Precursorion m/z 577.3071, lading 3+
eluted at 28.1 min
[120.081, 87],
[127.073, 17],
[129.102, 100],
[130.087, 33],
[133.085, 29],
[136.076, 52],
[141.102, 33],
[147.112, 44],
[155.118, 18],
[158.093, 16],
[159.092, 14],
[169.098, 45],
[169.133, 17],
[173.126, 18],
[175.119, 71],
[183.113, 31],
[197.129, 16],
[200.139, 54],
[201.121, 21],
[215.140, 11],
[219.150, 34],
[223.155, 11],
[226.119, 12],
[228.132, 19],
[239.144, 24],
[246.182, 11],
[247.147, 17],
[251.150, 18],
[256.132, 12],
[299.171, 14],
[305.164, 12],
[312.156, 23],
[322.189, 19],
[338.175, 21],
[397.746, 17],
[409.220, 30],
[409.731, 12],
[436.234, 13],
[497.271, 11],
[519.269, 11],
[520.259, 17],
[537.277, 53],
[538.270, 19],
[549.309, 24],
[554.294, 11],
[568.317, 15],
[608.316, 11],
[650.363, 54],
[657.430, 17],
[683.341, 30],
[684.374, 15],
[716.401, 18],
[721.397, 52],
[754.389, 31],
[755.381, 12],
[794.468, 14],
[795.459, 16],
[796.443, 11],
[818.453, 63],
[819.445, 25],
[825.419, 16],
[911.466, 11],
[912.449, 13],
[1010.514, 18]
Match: KPVDWGAASPAIQSFR
Estimated confidence: 99%
Close rivals: none close
Chemical formula: C79H120N22O22
Precursor error: +2.7 ppm
Source protein: Gamma-crystallin S (Crygs, O35486)
Precursor neutral mass: 1728.899 Da
Ions assigned: 120.08 is immonium F, 158.09 is y1-NH3, 159.09 is immonium W, 175.12 is y1, 256.13 is int. ASP, 305.16 is y2-NH3, 312.16 is int. PVD, 322.19 is y2, 409.22 is y3, 409.73 is y7²⁺, 497.27 is int. PAIQS, 519.27 is y4-H2O, 520.26 is y4-NH3, 537.28 is y4, 608.32 is b5-H2O, 650.36 is y5, 683.34 is b6, 721.40 is y6, 754.39 is b7, 818.45 is y7, 825.42 is b8, 912.45 is b9

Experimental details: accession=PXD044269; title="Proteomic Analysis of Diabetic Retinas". Organism: Mus musculus. Recorded for this sample: strain: C57BL/6J; material: retina; extract: global proteome (no glycan enrichment). The proteins had been digested by trypsin. The fragmentation method was HCD, and the measurements were made on LTQ Orbitrap Velos.